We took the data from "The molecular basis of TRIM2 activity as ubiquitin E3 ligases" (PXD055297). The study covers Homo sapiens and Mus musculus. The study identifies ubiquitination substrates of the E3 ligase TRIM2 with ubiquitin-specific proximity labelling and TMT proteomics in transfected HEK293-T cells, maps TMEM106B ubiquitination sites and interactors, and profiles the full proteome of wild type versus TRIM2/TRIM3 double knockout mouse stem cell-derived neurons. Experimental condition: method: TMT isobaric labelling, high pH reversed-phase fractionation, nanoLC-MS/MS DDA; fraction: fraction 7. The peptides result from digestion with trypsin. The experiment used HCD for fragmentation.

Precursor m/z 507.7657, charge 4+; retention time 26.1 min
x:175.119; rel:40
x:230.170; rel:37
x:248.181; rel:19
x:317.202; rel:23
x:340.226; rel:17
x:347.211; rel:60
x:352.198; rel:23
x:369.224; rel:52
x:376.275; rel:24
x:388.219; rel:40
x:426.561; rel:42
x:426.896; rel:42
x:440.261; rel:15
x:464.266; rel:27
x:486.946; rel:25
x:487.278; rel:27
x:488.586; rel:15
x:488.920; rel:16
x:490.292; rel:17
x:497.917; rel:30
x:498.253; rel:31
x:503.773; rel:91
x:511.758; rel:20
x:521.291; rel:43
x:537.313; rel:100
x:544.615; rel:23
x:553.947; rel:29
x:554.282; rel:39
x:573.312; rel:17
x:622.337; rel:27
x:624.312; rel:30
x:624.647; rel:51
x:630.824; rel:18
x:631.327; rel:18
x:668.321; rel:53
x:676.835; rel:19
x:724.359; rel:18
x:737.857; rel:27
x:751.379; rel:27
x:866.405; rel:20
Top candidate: [+229.1629]-SFGTEDRPTDRPAPPR
Probability correct: 99%
Not ruled out: -
PTMs: a TMT 6/10/11-plex tag on the N-terminus
Monoisotopic mass: 2027.0387 Da
Mass error: -2.5 ppm
Bonds covered: 12 of 15
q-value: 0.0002
Neutral mass: 2027.034 Da
Order not shown by the fragments: P8-D10
Matched peaks: {"y1 +R": 175.119, "y3 +PP": 369.224, "y4 +A": 440.261, "y5 +P": 537.313, "y6^2+ +R": 347.211, "y9^2+ +PTD": 503.773, "y10^3+ +R": 388.219, "y11^3+ +D": 426.561, "b1 +[+229.1629]-S": 317.202, "b2 +F": 464.266, "b3 +G": 521.291, "b4 +T": 622.337, "b5 +E": 751.379, "b6 +D": 866.405, "b7^2+ +R": 511.758, "b10^2+ +PTD": 668.321, "b11^3+ +R": 497.917, "b13^3+ +PA": 553.947, "y3-NH3": 352.198, "y10-NH3^2+": 573.312, "y11-NH3^2+": 630.824, "b11-NH3^2+": 737.857, "intact tag": 230.170, "y11^3+ isotope": 426.896, "b11^3+ isotope": 498.253, "b13^3+ isotope": 554.282, "y11-NH3^2+ isotope": 631.327}